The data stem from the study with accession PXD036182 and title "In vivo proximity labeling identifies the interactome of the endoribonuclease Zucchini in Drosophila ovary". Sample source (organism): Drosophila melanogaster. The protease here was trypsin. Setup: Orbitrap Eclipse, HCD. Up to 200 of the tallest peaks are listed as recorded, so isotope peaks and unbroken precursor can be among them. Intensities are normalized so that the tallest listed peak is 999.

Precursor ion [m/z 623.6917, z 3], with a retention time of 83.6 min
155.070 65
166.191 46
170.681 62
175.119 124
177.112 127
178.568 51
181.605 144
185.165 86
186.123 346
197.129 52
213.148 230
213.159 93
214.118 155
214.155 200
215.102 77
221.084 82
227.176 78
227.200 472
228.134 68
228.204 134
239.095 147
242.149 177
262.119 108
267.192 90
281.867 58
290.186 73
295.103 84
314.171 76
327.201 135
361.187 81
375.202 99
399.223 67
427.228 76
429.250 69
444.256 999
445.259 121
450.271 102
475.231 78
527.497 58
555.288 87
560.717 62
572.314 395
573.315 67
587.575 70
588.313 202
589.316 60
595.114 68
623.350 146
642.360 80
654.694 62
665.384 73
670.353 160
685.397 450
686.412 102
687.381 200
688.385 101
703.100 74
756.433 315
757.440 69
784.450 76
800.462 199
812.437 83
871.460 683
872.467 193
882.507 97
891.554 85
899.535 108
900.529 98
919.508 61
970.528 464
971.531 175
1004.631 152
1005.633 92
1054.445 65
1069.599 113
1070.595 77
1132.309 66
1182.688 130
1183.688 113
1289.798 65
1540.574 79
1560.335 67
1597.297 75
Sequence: NVFNLVLVVDALQPTAR
Chance of being right: 99%
Alternative assignments: n/a
Modified residues: none
Formula: C85H141N23O24
Mass error: +0.7 ppm
Bond coverage: 13 of 16
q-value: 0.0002
Organism: Drosophila melanogaster
Neutral mass: 1868.053 Da
Identified fragments:
175.12,y1
185.17,internal LV-CO
186.12,a2
213.16,internal LV
214.12,b2
214.16,internal LQ-CO
215.10,internal VD
228.13,internal NL
242.15,internal LQ
262.12,internal FN
314.17,internal VVD
327.20,internal NLV
361.19,b3
375.20,internal FNL
399.22,internal VDAL
427.23,y4-NH3
444.26,y4
445.26,y4 iso1
475.23,b4
555.29,y5-NH3
572.31,y5
573.32,y5 iso1
588.31,b5
589.32,b5 iso1
670.35,b6-NH3
685.40,y6
687.38,b6
688.39,b6 iso1
756.43,y7
757.44,y7 iso1
800.46,b7
871.46,y8
872.47,y8 iso1
882.51,b8-NH3
899.54,b8
970.53,y9
971.53,y9 iso1
1069.60,y10
1070.60,y10 iso1
1182.69,y11
1183.69,y11 iso1